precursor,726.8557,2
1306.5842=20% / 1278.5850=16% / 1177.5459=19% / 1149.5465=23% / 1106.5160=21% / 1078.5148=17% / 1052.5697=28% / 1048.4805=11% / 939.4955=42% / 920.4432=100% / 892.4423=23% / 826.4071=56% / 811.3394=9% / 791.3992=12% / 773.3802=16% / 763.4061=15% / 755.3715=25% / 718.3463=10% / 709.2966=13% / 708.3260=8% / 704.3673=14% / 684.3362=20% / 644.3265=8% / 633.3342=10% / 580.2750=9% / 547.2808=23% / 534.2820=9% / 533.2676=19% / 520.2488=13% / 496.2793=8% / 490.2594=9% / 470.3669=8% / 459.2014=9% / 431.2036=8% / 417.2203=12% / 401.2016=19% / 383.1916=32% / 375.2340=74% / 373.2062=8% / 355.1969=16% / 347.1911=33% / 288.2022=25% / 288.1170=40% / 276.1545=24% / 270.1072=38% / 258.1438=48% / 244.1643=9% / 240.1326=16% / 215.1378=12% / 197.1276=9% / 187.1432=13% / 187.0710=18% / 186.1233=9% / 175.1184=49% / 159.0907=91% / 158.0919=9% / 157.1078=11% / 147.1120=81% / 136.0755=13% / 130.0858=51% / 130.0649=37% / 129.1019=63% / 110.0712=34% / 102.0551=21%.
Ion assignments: 920.4432 b8+, 159.0907 immonium W, 147.1120 y1+, 129.1019 y1-H2O+, 130.0858 y1-NH3+, 258.1438 y2-H2O+, 288.1170 internal ASE, 270.1072 internal ASE-H2O, 347.1911 y3+, 276.1545 y2+, 892.4423 a8+, 1106.5160 b9+, 102.0551 immonium E, 1306.5842 b11+, 1177.5459 b10+, 401.2016 internal EIAS, 533.2676 y4+, 773.3802 b7-H2O+, 1278.5850 y11-H2O+, 763.4061 a7+, 704.3673 b6+, 520.2488 b4+, 136.0755 immonium Y, 791.3992 b7+, 633.3342 b5+, 718.3463 precursor-NH3++, 580.2750 b10-H2O++
Rank 1: RAYEIASEWAEK
Probability correct: 99%
Mods: none
Calculated monoisotopic mass: 1451.7045 Da
Precursor mass error: -5.3 ppm
Matched intensity: 54%
Protein: Pyruvate:ferredoxin oxidoreductase gamma subunit (porC, A0A0K2G9G6)
Position in protein: 210-221
Organism: Nitrospira moscoviensis
Measured neutral mass: 1451.697 Da
Residues the ladder does not order: R1-E4

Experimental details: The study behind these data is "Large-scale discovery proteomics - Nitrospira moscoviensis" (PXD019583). The sample is from Nitrospira moscoviensis. The sample: run type: fraction series; strain: M-1; genome: NZ_CP011801.1; material: cells; medium: NOB mineral salts medium with nitrite; setting: membrane bioreactor, steady state; extract: soluble protein fraction, high pH reversed-phase fractionated; fraction: high pH fraction 3. The proteins underwent trypsin digestion. Spectra from Q Exactive.